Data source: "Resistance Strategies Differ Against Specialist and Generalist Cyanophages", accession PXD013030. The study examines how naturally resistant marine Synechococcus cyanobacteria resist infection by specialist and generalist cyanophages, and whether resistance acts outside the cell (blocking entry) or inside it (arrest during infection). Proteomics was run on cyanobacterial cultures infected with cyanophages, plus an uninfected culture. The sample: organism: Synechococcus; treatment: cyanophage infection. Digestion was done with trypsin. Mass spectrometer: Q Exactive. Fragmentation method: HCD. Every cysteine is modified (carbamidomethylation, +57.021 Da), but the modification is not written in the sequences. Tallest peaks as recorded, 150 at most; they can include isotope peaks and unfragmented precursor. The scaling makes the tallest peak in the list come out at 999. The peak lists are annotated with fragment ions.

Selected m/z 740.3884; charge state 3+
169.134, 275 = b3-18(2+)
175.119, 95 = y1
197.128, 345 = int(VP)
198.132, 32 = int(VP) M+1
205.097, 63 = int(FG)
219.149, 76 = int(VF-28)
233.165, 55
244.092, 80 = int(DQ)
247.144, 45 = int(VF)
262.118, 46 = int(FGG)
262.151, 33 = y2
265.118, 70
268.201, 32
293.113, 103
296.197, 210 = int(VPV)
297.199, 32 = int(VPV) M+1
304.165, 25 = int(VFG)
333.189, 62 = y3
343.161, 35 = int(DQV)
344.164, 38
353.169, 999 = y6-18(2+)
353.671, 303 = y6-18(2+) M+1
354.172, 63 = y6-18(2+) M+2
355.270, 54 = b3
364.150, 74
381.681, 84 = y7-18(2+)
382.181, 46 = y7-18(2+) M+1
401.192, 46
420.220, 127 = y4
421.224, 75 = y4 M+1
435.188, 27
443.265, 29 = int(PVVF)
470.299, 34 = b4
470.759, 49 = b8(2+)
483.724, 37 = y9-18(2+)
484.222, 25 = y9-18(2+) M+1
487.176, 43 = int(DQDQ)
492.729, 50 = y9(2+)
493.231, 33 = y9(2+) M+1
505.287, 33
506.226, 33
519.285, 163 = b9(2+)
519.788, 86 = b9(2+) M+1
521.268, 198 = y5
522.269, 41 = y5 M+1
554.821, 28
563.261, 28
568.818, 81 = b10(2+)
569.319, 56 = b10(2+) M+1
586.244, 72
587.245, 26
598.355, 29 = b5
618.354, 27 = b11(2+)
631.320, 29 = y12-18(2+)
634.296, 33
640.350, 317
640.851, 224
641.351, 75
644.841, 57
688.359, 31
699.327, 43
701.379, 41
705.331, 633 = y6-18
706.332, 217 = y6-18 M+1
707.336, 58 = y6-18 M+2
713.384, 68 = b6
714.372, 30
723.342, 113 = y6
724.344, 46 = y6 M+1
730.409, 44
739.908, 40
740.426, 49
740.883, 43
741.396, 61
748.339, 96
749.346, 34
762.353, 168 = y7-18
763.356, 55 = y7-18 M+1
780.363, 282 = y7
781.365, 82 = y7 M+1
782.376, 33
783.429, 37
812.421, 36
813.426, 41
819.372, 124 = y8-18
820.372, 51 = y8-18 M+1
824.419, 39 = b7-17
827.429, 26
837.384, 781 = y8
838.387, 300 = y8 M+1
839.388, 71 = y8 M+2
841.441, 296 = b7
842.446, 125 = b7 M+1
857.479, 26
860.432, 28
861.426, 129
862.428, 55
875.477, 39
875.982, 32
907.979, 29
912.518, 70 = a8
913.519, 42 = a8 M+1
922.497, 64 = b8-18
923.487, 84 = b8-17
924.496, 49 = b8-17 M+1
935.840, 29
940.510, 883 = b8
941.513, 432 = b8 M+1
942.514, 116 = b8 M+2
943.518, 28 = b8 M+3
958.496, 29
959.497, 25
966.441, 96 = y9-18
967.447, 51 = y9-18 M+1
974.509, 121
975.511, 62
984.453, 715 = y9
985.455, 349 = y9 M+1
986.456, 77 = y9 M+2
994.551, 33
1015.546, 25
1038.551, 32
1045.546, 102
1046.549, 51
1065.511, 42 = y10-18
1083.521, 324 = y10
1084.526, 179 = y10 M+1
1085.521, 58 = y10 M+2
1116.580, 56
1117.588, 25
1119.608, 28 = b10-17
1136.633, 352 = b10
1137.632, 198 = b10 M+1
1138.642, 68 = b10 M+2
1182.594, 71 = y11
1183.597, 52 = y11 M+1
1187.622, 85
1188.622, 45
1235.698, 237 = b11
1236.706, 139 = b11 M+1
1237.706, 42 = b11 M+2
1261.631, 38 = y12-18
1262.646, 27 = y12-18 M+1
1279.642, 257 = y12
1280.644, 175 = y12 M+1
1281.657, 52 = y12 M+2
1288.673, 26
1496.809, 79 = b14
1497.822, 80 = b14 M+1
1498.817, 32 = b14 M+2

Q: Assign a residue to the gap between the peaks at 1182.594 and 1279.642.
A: Difference 97.048, in line with proline (P) (residue mass 97.053).

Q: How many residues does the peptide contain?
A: It contains 20 residues.

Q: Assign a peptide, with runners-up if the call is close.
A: KLIDQDQVPVVFGGW[+15.9949]TSASR
ID confidence: 90%